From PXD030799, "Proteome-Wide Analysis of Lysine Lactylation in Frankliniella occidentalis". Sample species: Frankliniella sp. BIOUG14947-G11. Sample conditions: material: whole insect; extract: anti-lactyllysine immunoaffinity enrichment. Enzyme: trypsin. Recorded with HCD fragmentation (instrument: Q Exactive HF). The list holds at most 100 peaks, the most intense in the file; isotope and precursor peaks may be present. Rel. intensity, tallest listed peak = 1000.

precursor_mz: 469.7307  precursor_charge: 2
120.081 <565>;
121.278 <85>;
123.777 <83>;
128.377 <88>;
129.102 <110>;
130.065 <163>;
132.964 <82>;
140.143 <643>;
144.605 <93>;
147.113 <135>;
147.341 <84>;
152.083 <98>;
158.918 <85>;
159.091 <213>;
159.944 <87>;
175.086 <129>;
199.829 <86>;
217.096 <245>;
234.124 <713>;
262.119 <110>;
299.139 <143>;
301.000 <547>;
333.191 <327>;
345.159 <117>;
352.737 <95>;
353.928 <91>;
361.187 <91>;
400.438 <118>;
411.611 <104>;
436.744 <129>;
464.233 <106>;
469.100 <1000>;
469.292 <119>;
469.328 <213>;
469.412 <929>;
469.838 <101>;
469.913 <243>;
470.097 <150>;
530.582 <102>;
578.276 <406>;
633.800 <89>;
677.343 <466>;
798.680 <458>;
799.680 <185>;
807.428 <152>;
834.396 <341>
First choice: NFVNMWK
Assignment confidence: very high
Next best: none close
Calculated mass: 937.4480 Da
Share of listed intensity explained: 31%
Bonds covered: 5 of 6
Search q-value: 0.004
Neutral mass: 937.447 Da
Stretches of unproven order: N1-F2
Explained peaks: {"120.081": "immonium F", "129.102": "y(1)-H2O", "147.113": "y(1)", "159.091": "immonium W", "234.124": "a(2)", "262.119": "b(2)", "333.191": "y(2)", "345.159": "VNM internal", "361.187": "b(3)", "464.233": "y(3)", "578.276": "y(4)", "677.343": "y(5)"}